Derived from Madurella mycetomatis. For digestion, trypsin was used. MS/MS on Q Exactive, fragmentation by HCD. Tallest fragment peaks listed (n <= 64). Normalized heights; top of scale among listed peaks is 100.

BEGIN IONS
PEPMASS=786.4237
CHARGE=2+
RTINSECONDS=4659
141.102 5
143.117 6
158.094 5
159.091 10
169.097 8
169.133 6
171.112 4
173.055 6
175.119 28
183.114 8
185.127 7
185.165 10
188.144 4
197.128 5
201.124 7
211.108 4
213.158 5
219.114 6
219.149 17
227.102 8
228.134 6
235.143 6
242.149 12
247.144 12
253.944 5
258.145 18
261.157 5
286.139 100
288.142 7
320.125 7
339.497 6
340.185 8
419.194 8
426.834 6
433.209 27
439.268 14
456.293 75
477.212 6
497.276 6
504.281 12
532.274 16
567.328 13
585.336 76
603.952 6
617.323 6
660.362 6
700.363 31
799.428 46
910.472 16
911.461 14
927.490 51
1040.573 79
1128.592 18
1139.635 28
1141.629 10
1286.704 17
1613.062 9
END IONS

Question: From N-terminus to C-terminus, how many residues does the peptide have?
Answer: Residue count: 14.

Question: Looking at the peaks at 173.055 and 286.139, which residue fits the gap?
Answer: The spacing of 113.084 matches leucine or isoleucine (L/I), whose residue mass is 113.084.

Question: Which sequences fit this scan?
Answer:
1. N(deam)GIFVIQVDEPALR: very high

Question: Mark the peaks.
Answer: 141.102 -> internal-PA-CO, 143.117 -> internal-GI-CO, 158.094 -> y1-NH3, 169.097 -> internal-PA, 171.112 -> internal-GI, 173.055 -> b2, 175.119 -> y1, 185.127 -> internal-AL, 185.165 -> internal-VI-CO, 213.158 -> internal-VI, 219.149 -> internal-FV-CO, 227.102 -> internal-EP, 228.134 -> internal-QV, 242.149 -> internal-IQ, 247.144 -> internal-FV, 258.145 -> a3, 286.139 -> b3, 433.209 -> b4, 439.268 -> y4-NH3, 456.293 -> y4, 504.281 -> a5, 532.274 -> b5, 567.328 -> y5-H2O, 585.336 -> y5, 700.363 -> y6, 799.428 -> y7, 910.472 -> y8-NH3, 927.490 -> y8, 1040.573 -> y9, 1139.635 -> y10, 1286.704 -> y11

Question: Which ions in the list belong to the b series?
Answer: b2, b3, b4 and b5.

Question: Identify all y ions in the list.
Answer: y1, y4, y5, y6, y7, y8, y9, y10 and y11.

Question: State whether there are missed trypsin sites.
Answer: No, none.

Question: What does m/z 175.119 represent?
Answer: The peak at m/z 175.119 is the ion y1, which here means the last residue (R), charge 1+.